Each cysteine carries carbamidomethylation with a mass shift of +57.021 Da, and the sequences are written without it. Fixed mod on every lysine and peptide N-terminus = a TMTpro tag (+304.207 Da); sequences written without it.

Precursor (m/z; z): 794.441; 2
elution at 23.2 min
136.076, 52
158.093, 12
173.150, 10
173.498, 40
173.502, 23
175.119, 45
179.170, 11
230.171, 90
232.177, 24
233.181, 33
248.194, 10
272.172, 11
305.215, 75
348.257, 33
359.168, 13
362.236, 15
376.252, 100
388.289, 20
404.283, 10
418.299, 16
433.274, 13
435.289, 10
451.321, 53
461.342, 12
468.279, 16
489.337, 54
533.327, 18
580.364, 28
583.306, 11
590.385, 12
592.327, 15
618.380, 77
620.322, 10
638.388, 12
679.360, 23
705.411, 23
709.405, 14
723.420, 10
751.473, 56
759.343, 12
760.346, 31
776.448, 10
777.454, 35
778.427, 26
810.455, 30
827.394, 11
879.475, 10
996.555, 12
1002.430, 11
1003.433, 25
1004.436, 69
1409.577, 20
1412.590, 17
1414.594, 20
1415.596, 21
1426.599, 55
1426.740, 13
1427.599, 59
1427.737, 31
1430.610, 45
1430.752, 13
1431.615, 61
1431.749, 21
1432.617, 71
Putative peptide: GTESVTEEK
ID confidence: 90%
Other possibilities: none found
Modified residues: only the fixed ones
Intensity explained: 17%
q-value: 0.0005
Neutral mass: 1586.867 Da
Labelled peaks: 305.22 = tag ion; 362.24 = b1; 435.29 = a2; 451.32 = y1; 580.36 = y2; 592.33 = b3; 679.36 = b4; 709.41 = y3; 778.43 = b5; 810.46 = y4; 879.48 = b6; 996.56 = y6

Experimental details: Sample source (organism): Rattus norvegicus. The protease here was trypsin. Mass spectrometer Orbitrap Fusion, fragmentation HCD.